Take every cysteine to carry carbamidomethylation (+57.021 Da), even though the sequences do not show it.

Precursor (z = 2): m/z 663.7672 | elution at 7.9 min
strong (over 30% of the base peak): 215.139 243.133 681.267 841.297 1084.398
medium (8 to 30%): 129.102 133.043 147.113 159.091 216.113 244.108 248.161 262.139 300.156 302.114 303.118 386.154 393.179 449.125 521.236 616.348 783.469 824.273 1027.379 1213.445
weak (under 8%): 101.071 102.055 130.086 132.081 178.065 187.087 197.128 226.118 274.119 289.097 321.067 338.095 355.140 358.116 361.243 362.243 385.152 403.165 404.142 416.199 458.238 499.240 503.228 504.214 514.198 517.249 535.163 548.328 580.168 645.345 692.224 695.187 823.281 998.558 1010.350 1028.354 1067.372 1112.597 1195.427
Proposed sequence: LEGWCCQMDK
Conf.: 99%
Alternatives: n/a
Calculated monoisotopic mass: 1325.5203 Da | Matched intensity: 76% | Cleavages seen: 9 of 9 | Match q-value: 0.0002 | Residues the ladder does not order: none
Explained peaks: 1084.398 [y8], 841.297 [y6], 215.139 [a2], 681.267 [y5], 243.133 [b2], 159.091 [W immonium], 1213.445 [y9], 449.125 [internal CCQ], 262.139 [y2], 300.156 [b3], 393.179 [y3], 147.113 [y1], 216.113 [internal GW-CO], 521.236 [y4], 244.108 [internal GW], 824.273 [y6-NH3], 1027.379 [y7], 133.043 [C(cam) immonium], 129.102 [y1-H2O], 504.214 [y4-NH3], 321.067 [internal CC], 1010.350 [y7-NH3], 130.086 [y1-NH3], 1195.427 [y9-H2O], 102.055 [E immonium], 289.097 [internal CQ], 535.163 [internal CQMD], 503.228 [y4-H2O], 823.281 [y6-H2O], 101.071 [Q immonium], 1067.372 [y8-NH3], 580.168 [internal CCQM]

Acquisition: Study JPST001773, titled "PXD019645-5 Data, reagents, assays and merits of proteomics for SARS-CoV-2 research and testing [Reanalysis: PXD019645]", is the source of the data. Digestion: trypsin. Spectra from Orbitrap Fusion Lumos.